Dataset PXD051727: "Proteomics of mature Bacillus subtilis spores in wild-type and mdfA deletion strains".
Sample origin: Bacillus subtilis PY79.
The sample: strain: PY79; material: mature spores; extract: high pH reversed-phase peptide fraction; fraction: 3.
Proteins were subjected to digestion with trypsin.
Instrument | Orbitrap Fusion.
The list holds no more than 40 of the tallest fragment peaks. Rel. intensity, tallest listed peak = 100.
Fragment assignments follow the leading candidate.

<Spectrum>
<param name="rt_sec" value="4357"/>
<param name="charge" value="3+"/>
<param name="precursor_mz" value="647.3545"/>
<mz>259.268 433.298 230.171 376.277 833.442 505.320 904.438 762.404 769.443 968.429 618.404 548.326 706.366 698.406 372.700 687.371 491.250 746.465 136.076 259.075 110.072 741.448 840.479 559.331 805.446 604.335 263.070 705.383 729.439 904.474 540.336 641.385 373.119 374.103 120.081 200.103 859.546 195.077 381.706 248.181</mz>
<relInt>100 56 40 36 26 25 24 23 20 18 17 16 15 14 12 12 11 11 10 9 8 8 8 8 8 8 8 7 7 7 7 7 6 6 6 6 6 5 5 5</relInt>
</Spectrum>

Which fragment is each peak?
376.277 y1+, 505.320 y2+, 618.404 y3+, 746.465 y4+, 859.546 y5+, 559.331 b3+, 706.366 b4+, 968.429 b6+, 729.439 y4-NH3+, 230.171 tag ion

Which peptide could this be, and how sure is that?
[TMT6plex]-ISEM[Oxidation]M[Oxidation]DIIQIEK[TMT6plex], confident, 99%

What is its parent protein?
UPF0053 protein YhdP (yhdP, O07585), residues 235 to 246.

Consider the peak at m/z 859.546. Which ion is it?
At m/z 859.546 the ion is y5+, which denotes the last 5 residues (IQIEK), charge 1+.

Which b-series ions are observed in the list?
b3, b4 and b6.